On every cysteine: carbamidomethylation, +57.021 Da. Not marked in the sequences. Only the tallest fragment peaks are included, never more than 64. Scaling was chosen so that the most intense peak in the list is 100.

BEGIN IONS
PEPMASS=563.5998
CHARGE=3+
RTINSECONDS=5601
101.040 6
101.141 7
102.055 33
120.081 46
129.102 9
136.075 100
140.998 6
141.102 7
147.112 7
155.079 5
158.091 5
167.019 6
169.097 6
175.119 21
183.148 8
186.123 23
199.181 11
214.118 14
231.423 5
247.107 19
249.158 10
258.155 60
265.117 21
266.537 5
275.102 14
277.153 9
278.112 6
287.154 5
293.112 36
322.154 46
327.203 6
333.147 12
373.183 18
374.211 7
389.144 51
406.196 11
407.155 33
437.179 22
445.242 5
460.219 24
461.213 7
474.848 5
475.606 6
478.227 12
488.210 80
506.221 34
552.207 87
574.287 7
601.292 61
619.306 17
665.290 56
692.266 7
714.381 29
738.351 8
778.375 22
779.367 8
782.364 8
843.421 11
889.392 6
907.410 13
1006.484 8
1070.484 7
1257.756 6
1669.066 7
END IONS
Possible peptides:
1. EYNVIYELLDDM[Oxidation]R (99%)
Mods: oxidation on M12
Monoisotopic mass: 1687.7763 Da
Explained intensity: 77%
Bond coverage: 11 of 12
Protein match: Translation initiation factor IF-2, chloroplastic (AXG93_2189s1110, A0A176WQT9)
Residues: 943-955
Neutral mass: 1687.778 Da
Annotated peaks:
- 175.12: y1
- 322.15: y2
- 437.18: y3
- 552.21: y4
- 665.29: y5
- 333.15: y5 2+
- 778.38: y6
- 907.41: y7
- 1070.48: y8
- 293.11: b2
- 407.16: b3
- 506.22: b4
- 619.31: b5
- 782.36: b6
- 158.09: y1-NH3
- 258.16: y2-CH4SO
- 373.18: y3-CH4SO
- 843.42: y7-CH4SO
- 275.10: b2-H2O
- 389.14: b3-H2O
- 488.21: b4-H2O
- 601.29: b5-H2O
- 1006.48: b8-H2O
- 102.06: a1
- 265.12: a2
- 478.23: a4
- 186.12: internal-NV-CO
- 214.12: internal-NV
- 249.16: internal-IY-CO
- 277.15: internal-IY
- 278.11: internal-YN
- 327.20: internal-NVI
- 406.20: internal-IYE
- 136.08: imm(Y)

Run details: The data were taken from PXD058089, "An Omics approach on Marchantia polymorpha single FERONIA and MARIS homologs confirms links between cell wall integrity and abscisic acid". The sample comes from Marchantia polymorpha. Recorded for this sample: run type: fraction series; material: thallus with rhizoids; pooled conditions: Tak-1, Tak-2, Mpfer-1, Mpmri-1; extract: strong cation exchange fractionation; fraction: SCX fraction 7. Proteolysis: trypsin. For these measurements the instrument was Q Exactive Plus and fragmentation was done by HCD.